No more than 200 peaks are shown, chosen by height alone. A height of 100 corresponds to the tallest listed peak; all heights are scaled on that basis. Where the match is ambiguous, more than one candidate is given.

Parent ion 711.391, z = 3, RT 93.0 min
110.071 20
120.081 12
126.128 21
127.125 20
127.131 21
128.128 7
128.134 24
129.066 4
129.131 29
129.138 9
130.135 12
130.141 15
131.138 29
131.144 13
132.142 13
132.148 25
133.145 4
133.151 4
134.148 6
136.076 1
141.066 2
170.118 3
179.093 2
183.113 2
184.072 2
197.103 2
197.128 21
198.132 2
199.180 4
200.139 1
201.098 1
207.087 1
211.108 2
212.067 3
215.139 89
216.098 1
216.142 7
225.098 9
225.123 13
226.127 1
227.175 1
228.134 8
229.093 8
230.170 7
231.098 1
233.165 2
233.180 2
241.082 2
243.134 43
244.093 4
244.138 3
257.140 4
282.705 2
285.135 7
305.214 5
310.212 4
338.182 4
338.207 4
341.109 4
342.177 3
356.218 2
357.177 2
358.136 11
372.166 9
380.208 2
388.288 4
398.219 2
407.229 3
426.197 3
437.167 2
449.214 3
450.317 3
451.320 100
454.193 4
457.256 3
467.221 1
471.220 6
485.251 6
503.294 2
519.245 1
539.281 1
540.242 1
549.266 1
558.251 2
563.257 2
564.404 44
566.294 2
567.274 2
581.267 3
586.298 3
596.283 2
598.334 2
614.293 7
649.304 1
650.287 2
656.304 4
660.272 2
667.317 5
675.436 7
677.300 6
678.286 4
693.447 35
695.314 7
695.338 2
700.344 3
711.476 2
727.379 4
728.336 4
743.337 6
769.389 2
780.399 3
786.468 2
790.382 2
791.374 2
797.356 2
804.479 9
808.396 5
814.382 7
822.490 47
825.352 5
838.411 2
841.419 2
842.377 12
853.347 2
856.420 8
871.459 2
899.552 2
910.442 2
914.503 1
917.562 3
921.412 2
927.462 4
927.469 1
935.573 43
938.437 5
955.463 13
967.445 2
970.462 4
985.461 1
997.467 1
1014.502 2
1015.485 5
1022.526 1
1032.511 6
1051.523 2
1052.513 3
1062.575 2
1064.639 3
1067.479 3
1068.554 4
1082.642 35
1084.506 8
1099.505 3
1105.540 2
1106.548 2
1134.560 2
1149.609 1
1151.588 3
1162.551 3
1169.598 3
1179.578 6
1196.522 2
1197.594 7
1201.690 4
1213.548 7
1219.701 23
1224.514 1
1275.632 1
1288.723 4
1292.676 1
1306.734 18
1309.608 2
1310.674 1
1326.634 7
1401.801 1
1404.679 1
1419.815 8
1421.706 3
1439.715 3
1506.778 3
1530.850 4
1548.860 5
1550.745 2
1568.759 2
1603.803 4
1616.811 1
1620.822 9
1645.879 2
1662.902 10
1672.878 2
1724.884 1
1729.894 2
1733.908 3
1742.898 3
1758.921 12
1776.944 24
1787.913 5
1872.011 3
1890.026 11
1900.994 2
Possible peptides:
* ELINNELSHFLEEIK(tmtpro)	99%
Mods: a TMTpro tag on K15
Chemical formula: C90[13C]7H155N21[15N]2O30
Calculated mass: 2131.1486 Da
Measured neutral mass: 2131.151 Da
Ion assignments: 451.320: y1; 564.404: y2; 282.705: y2++; 693.447: y3; 822.490: y4; 935.573: y5; 1082.642: y6; 1219.701: y7; 1306.734: y8; 1419.815: y9; 1548.860: y10; 1662.902: y11; 1776.944: y12; 1890.026: y13; 243.134: b2; 356.218: b3; 1197.594: b10; 1310.674: b11; 1439.715: b12; 1568.759: b13; 841.419: b14++; 675.436: y3-H2O; 804.479: y4-H2O; 917.562: y5-H2O; 1064.639: y6-H2O; 1201.690: y7-H2O; 1288.723: y8-H2O; 1401.801: y9-H2O; 1530.850: y10-H2O; 1645.879: y11-NH3; 1758.921: y12-H2O; 1872.011: y13-H2O; 225.123: b2-H2O; 338.207: b3-H2O; 566.294: b5-H2O; 567.274: b5-NH3; 695.338: b6-H2O; 1032.511: b9-H2O; 1179.578: b10-H2O; 1421.706: b12-H2O; 1550.745: b13-H2O; 215.139: a2; 1169.598: a10; 197.103: internal SH-CO; 199.180: internal LI-CO; 200.139: internal IN-CO; 201.098: internal NN-CO; 207.087: internal SH-H2O; 216.098: internal NE-CO; 225.098: internal SH; 227.175: internal LI; 228.134: internal IN; 229.093: internal NN; 244.093: internal NE; 257.140: internal HF-CO; 285.135: internal HF; 338.182: internal LSH; 342.177: internal INN; 357.177: internal NEL; 358.136: internal NNE; 372.166: internal SHF; 398.219: internal HFL; 471.220: internal INNE; 485.251: internal LSHF; 519.245: internal FLEE; 110.071: imm. H; 120.081: imm. F; 305.214: intact tag; 126.128: tag reporter; 127.125: tag reporter; 127.131: tag reporter; 128.128: tag reporter; 128.134: tag reporter; 129.131: tag reporter; 129.138: tag reporter; 130.135: tag reporter; 130.141: tag reporter; 131.138: tag reporter; 131.144: tag reporter; 132.142: tag reporter; 132.148: tag reporter; 133.145: tag reporter; 133.151: tag reporter; 134.148: tag reporter; 216.142: a2 isotope; 226.127: b2-H2O isotope; 244.138: b2 isotope

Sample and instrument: Origin (species): Rattus norvegicus. Sample conditions: material: hippocampus; time: young adult (8 weeks old at start); tmt mix: ethanol gavage and water gavage rats; fraction: 19. The proteins underwent trypsin digestion. Instrument = Q Exactive HF.